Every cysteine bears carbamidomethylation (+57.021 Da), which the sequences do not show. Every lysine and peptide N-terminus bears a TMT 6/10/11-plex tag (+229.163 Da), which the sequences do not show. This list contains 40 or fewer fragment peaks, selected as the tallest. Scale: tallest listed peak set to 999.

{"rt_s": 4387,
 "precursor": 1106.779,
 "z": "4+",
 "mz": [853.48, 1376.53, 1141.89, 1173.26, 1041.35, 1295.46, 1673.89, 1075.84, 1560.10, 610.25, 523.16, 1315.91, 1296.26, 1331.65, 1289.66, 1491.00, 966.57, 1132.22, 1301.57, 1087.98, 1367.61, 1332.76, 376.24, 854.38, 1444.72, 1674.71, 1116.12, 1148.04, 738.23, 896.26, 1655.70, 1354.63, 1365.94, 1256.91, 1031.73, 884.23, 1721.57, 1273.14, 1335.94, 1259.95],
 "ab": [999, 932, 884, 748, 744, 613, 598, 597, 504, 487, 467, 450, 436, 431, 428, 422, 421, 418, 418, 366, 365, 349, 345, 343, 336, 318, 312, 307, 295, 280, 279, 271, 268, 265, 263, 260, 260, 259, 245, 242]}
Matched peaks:
376.24	y1
523.16	y2
610.25	y3
738.23	y4
853.48	y5
854.38	y5 M+1
966.57	y6
1041.35	y16++
1116.12	b18++
1315.91	b22++
1331.65	b10
1332.76	b10 M+1
1376.53	y22++
1444.72	b11
1491.00	y24++
1655.70	b13-H2O
Ranking: {"EESN(deam)GLNEDILDNPCNDAIANTLNEEETLLDQSFK": "60%", "EESNGLN(deam)EDILDNPCNDAIANTLNEEETLLDQSFK": "10%", "another sequence or form": "30%"}
Positional isomers that this scan does not fully resolve.
Measured neutral mass: 4423.087 Da

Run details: Sample: Homo sapiens. Lysates reduced (TCEP), alkylated (iodoacetamide), SP3 on-bead Lys-C/trypsin digestion, TMT labelling, pooling, high-pH reversed-phase fractionation into 24 fractions; LC-MS/MS with FAIMS on Orbitrap Fusion. Conditions of this sample: material: cell line lysate. Enzymatic digestion was performed using trypsin. Setup: Orbitrap Fusion, CID. Expect fragment mass errors of up to 0.5 m/z.